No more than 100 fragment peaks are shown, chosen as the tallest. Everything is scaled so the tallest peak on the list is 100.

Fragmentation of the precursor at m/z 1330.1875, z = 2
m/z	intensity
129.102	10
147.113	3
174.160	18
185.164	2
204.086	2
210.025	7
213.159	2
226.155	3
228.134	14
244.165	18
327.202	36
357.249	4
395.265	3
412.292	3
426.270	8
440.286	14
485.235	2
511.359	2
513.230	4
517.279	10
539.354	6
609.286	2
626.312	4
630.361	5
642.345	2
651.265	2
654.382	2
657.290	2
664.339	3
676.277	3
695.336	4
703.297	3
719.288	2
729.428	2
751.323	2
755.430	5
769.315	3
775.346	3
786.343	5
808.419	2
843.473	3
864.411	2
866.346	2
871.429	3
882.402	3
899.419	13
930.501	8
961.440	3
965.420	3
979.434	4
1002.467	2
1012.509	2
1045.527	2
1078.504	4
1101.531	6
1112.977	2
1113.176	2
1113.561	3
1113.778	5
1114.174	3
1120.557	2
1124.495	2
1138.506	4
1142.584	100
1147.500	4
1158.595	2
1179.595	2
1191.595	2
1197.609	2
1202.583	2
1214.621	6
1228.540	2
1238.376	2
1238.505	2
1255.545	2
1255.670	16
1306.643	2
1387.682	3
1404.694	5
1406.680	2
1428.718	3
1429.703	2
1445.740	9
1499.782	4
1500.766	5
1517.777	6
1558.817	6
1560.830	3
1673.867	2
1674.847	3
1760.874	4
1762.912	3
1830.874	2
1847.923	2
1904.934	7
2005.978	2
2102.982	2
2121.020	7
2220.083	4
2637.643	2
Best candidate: LNVIVDTGSSDLW[Trp->Kynurenin]IPDSNVIC[Carbamidomethyl]IPK (fairly confident, 90%)
Modifications: oxidation to kynurenine on W13 and carbamidomethylation on C21 | Calculated monoisotopic mass: 2658.3575 Da | Matched intensity: 69% | Bonds covered: 22 of 23 | From protein: Secreted aspartic protease 5 (SAP5, P43094) | Position in protein: 103-126 | Organism: Candida albicans | Neutral mass: 2658.360 Da
Interpreted peaks: 129.102 [y1-18], 147.113 [y1], 185.164 [int. VI-28], 213.159 [int. VI], 226.155 [y2-18], 228.134 [b2], 244.165 [y2], 327.202 [b3], 357.249 [y3], 412.292 [a4], 426.270 [int. NVIV], 440.286 [b4], 511.359 [a5], 513.230 [int. PDSNV], 517.279 [y4], 539.354 [b5], 626.312 [int. PDSNVI], 630.361 [y5], 654.382 [b6], 729.428 [y6], 755.430 [b7], 843.473 [y7], 930.501 [y8], 1045.527 [y9], 1101.531 [b11], 1142.584 [y10], 1197.609 [b12-17], 1214.621 [b12], 1255.670 [y11], 1387.682 [b13-17], 1404.694 [b13], 1428.718 [y12-17], 1445.740 [y12], 1499.782 [b14-18], 1500.766 [b14-17], 1517.777 [b14], 1558.817 [y13], 1673.867 [y14], 1760.874 [y15], 1830.874 [y16-17], 1847.923 [y16], 1904.934 [y17], 2005.978 [y18], 2102.982 [y19-18], 2121.020 [y19], 2220.083 [y20]

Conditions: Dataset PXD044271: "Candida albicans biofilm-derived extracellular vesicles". The analysed material came from Candida albicans. Sample details: strain: SC5314; material: biofilm-derived extracellular vesicles; medium: RPMI 1640 with HEPES; time: 48 h biofilm growth. Proteins were proteolysed with trypsin. Instrument: Q Exactive HF.